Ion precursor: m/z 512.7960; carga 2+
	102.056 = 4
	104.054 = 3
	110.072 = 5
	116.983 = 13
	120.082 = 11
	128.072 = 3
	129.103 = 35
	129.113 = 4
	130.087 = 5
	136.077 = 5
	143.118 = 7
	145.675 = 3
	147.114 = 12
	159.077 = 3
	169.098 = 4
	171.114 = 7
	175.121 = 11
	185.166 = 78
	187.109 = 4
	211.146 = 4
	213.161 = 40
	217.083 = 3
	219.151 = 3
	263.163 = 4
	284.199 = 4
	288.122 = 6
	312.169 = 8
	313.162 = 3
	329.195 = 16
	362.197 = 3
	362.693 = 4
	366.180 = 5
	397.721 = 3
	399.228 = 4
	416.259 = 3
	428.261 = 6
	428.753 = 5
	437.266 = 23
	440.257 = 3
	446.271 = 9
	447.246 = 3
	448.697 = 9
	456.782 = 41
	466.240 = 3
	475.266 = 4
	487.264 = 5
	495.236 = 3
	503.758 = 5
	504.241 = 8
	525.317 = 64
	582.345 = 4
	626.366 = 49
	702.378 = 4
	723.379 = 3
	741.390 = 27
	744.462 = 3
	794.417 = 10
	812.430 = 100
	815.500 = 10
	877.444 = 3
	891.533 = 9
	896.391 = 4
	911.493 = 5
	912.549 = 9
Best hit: LVADTPVPGR
ID confidence: 99%
Also possible: nothing close
Precursor error: +6.0 ppm
Share of listed intensity explained: 61%
Cleavages seen: 8 of 9
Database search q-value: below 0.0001
Source protein: Uncharacterized protein (C3Y92_01125, A0A4P6HFS9)
Position in protein: 1011-1020
Order not shown by the fragments: P8-G9
Fragment matches:
175.121 → y(1)+
329.195 → y(3)+
428.261 → y(4)+
525.317 → y(5)+
263.163 → y(5)++
626.366 → y(6)+
741.390 → y(7)+
812.430 → y(8)+
911.493 → y(9)+
213.161 → b(2)+
284.199 → b(3)+
399.228 → b(4)+
312.169 → y(3)-NH3+
723.379 → y(7)-H2O+
362.197 → y(7)-H2O++
794.417 → y(8)-H2O+
447.246 → y(9)-H2O++
185.166 → a(2)+
143.118 → int(VA-CO)
171.114 → int(VA)
217.083 → int(DT)
288.122 → int(ADT)
129.113 → immonium R

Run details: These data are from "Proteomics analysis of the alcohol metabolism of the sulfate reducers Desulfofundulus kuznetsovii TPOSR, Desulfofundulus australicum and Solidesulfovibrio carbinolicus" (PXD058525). Sample details: material: cells; genotype: wild type; treatment: electron donor: methanol; dose: 20 mM; medium: sulfate basal medium with cobalt and vitamin B12; time: mid-exponential phase. The protease here was trypsin. Setup: Orbitrap Exploris 480, HCD.